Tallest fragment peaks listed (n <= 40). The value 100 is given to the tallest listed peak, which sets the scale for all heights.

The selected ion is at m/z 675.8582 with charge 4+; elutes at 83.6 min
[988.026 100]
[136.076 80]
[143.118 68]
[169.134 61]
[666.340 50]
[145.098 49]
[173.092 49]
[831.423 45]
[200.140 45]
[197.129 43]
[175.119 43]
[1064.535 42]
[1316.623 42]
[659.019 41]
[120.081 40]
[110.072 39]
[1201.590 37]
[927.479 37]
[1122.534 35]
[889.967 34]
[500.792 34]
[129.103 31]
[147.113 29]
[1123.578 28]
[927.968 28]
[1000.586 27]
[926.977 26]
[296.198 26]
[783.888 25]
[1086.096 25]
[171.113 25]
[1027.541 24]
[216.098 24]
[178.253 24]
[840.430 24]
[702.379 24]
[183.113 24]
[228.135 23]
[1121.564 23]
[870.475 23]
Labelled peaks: 175.12 is y1 +R; 1064.54 is y9; 1201.59 is y10 +H; 1316.62 is y11 +D; 783.89 is y13^2 +HL; 840.43 is y14^2 +L; 889.97 is y15^2 +V; 988.03 is y17^2 +PV; 659.02 is y17^3; 173.09 is b2 +TA; 831.42 is y14-18^2; 145.10 is a2; 169.13 is int(PV-28); 197.13 is int(PV); 200.14 is int(QV-28); 216.10 is int(SQ); 228.14 is int(QV); 296.20 is int(VPV); 110.07 is imm(H); 120.08 is imm(F)
Top candidate: TAASQAPVPVVLHLDHGTDFEQVLR [90%]
PTMs: none
Elemental formula: C120H190N34O37
Calculated mass: 2699.4031 Da
Error: +0.2 ppm
Bond coverage: 9 of 24
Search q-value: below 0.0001
Stretches of unproven order: T1-A2, A3-V8, P9-V10, H13-L14, G17-L24

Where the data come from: Sample organism: Moorella thermoacetica ATCC 39073. Recorded for this sample: strain: ATCC 39073. Protein digestion was performed with trypsin. The instrument was Orbitrap Fusion Lumos, and the fragmentation method was HCD.